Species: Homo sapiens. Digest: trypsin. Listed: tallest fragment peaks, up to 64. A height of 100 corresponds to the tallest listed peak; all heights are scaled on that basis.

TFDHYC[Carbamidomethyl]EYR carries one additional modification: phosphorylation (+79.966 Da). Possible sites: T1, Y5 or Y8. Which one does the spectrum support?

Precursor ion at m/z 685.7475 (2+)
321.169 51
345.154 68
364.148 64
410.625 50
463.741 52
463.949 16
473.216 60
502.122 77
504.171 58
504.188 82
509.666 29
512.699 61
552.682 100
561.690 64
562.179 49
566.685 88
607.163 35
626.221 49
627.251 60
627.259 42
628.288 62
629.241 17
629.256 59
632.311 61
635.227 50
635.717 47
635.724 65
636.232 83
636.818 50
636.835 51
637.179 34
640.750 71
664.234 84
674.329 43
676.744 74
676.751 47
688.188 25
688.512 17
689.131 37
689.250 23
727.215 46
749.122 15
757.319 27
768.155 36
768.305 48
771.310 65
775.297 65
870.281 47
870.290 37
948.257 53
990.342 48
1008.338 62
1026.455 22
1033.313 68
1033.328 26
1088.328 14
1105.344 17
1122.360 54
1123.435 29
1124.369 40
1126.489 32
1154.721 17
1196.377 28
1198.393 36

The signal assigned to y4 at 627.259 and b7 at 1033.313 is compatible with Y5 and not with Y8. Y5 accounts for b3 at 364.148, y6²⁺ at 504.171 and y7²⁺ at 561.690, which T1 cannot do. It sits on Y5: TFDHY[Phospho]C[Carbamidomethyl]EYR.

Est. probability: 0.98
Assigned peaks:
  364.148 b3
  504.171 y6²⁺
  552.682 y7-H2O²⁺
  561.690 y7²⁺
  626.221 y8-H2O²⁺
  627.259 y4
  635.227 y8²⁺
  635.724 y8²⁺+i
  676.744 precursor-H2O²⁺
  870.281 y5
  1033.313 b7
  1105.344 y7-NH3
  1122.360 y7
  1196.377 b8